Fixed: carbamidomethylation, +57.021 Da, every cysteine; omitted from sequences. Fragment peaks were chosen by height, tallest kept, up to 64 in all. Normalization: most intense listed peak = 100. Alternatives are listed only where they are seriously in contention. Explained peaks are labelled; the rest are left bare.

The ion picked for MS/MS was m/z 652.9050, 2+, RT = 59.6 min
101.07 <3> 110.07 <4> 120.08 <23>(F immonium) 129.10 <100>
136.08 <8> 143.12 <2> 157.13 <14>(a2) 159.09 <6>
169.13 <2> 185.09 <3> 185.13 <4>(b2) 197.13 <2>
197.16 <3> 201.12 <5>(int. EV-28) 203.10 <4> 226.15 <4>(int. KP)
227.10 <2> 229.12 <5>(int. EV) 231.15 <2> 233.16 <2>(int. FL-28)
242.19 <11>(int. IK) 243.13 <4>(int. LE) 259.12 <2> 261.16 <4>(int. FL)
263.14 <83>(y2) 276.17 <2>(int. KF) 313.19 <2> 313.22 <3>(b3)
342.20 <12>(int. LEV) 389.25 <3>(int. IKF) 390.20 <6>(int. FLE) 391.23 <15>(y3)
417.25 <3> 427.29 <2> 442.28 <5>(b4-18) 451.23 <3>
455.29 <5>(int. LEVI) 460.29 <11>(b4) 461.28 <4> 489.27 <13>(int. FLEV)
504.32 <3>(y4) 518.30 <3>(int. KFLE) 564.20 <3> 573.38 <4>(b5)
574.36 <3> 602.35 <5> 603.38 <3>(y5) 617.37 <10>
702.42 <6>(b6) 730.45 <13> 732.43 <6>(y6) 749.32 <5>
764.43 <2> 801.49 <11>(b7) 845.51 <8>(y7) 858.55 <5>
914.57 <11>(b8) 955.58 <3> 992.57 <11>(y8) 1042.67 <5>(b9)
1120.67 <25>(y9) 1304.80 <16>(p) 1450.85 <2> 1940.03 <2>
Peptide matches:
1. AIKFLEVIKPF: very strong
Elemental formula: C66H105N13O14
Share of listed intensity explained: 62%
Cleavages seen: 8 of 10
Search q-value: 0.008
Measured neutral mass: 1303.795 Da

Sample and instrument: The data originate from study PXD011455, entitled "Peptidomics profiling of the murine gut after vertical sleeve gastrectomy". The sample was taken from Mus musculus. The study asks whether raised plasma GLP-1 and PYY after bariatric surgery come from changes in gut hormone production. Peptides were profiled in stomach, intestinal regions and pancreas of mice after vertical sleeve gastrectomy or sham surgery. The sample: extract: 80% acetonitrile supernatant, HLB solid phase extraction, reduced and alkylated peptides. No protease was added before measurement. These spectra were measured on Q Exactive.